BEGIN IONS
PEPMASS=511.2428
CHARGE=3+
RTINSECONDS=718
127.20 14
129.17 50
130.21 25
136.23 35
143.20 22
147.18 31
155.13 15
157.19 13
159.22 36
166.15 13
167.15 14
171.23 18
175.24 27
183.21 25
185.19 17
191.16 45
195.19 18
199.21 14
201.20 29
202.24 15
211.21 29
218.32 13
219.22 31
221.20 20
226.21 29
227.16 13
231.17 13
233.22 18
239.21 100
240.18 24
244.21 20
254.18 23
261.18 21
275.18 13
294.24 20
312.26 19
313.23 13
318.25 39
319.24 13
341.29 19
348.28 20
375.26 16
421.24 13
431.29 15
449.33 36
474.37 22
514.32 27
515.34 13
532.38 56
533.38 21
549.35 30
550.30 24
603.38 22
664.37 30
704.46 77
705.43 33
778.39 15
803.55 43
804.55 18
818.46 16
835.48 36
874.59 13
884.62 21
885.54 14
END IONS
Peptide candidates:
1) HTPITFGNDSNSNK, 99%
PTMs: none
Error: +0.2 ppm
Share of listed intensity explained: 36%
Bond coverage: 9 of 13
Protein's organism: Apis mellifera
Stretches of unproven order: H1-T2, P3-I4, T5-F6, S10-N11
Peak identities: b2 (239.21), b5-H2O (532.38), y1-H2O (129.17), b3-H2O (318.25), y8 (835.48), b4 (449.33), y1 (147.18), y5 (549.35), y6 (664.37), a2 (211.21), y2 (261.18), b5-H2O 13C (533.38), y2-NH3 (244.21), b2-H2O (221.20), y3 (348.28), b4-H2O (431.29), y7 (778.39)

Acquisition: The sample is from Apis mellifera. The study maps the cell surface proteome (surfaceome) of honey bee hemocytes to catalogue proteins that mediate immune cell interactions. Hemocytes were shaved with trypsin to release surface peptides, which were analysed by shotgun proteomics alongside transcriptomics. Experimental condition: material: hemocytes; extract: cell-surface tryptic shaving peptides. Proteolytic enzyme: trypsin. How were the spectra acquired? On Orbitrap Exploris 240, using HCD. Expect fragment mass errors of up to 0.5 m/z.